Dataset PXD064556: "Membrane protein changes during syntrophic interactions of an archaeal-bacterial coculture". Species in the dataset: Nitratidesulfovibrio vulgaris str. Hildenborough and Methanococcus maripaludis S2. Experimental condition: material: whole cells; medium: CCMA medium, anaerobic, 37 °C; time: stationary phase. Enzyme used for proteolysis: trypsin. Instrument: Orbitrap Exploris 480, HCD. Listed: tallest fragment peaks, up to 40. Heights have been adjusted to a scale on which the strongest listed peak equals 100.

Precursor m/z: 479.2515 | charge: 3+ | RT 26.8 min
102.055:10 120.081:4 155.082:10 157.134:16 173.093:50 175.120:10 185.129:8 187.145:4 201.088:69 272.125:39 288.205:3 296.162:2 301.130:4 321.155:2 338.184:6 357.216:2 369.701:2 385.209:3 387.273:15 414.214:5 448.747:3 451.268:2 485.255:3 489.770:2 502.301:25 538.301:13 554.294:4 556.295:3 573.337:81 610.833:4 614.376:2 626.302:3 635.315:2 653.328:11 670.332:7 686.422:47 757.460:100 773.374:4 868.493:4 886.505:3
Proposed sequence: YHLAANLDSIYR 0.90
Chemical formula: C65H98N18O19
Theoretical neutral mass: 1434.7256 Da
Mass error: +4.9 ppm
Intensity explained: 12%
Bonds covered: 10 of 11
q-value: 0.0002
Protein: Serine O-acetyltransferase (cysE, Q72EB6)
Position in protein: 78-89
Protein's organism: Nitratidesulfovibrio vulgaris
Measured neutral mass: 1434.733 Da
Order not fixed by the main ion series: Y1-H2
Interpreted peaks: y4 at 538.301, y5 at 653.328, y1 at 175.120, b6 at 670.332, y2 at 338.184, b3 at 414.214, b2 at 301.130, b4 at 485.255, b5 at 556.295, y5-H2O at 635.315, y3 at 451.268, y2-NH3 at 321.155
Probably mixed in: AEALADVLR, charge 2, m/z 479.27; its peaks: b2 at 201.088, b3 at 272.125, y2 at 288.205, b4 at 385.209, y3 at 387.273, y4 at 502.301, y5 at 573.337, y6 at 686.422, y7 at 757.460, y8 at 886.505